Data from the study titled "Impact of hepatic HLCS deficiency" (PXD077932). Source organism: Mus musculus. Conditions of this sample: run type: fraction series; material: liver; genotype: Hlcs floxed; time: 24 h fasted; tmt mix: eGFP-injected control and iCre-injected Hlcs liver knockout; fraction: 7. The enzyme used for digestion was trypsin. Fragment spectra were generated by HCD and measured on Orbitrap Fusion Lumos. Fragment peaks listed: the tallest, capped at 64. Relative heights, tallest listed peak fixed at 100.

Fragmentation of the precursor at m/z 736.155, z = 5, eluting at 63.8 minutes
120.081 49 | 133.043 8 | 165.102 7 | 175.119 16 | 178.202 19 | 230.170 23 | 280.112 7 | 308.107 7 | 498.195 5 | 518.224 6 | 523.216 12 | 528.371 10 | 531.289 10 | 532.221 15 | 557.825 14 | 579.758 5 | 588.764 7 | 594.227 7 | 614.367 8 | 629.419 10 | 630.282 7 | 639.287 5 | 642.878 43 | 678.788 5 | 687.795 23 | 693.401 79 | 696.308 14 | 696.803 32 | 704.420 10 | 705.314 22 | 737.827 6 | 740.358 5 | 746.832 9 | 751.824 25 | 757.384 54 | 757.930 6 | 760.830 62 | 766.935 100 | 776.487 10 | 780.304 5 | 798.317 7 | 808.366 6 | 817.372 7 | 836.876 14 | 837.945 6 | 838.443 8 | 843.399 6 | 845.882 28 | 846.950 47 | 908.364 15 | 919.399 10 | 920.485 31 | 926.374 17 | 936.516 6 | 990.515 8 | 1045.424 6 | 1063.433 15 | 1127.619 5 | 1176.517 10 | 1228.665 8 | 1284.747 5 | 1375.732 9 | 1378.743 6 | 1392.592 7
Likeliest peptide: EGSSHNWQHITDQIGM(ox)FC(cam)FTGLK(tmt)PEQVER, very strong
Modified residues: oxidation on M16, carbamidomethylation on C18 and a TMT 6/10/11-plex tag on K23
Molecular formula: C157[13C]4H243N44[15N]O50S2
Theoretical neutral mass: 3675.7401 Da
Neutral mass: 3675.739 Da
Residues the ladder does not order: E1-H5, N6-W7, P24-E25, Q26-E28
Annotated peaks: 120.08 immonium F | 133.04 immonium C(cam) | 175.12 y1 | 230.17 tag ion | 280.11 internal FC(cam)-CO | 308.11 internal FC(cam) | 498.20 b5 | 523.22 b9-H2O++ | 528.37 internal GLK(tmt) | 531.29 y4 | 532.22 b9++ | 557.83 y7++ | 579.76 b10-H2O++ | 588.76 b10++ | 594.23 b6-H2O | 614.37 y8++ | 629.42 internal TGLK(tmt) | 630.28 b11-H2O++ | 639.29 b11++ | 642.88 y9++ | 687.80 b12-H2O++ | 693.40 y10++ | 696.80 b12++ | 740.36 y6-NH3 | 751.82 b13-H2O++ | 757.38 y6 | 757.93 y11-H2O++ | 760.83 b13++ | 766.94 y11++ | 780.30 b7-H2O | 798.32 b7 | 808.37 b14-H2O++ | 817.37 b14++ | 836.88 b15-H2O++ | 837.95 y12-H2O++ | 838.44 y12-NH3++ | 845.88 b15++ | 846.95 y12++ | 908.36 b8-H2O | 919.40 b16++ | 920.49 y13++ | 926.37 b8 | 1045.42 b9-H2O | 1063.43 b9 | 1176.52 b10 | 1284.75 y9 | 1392.59 b12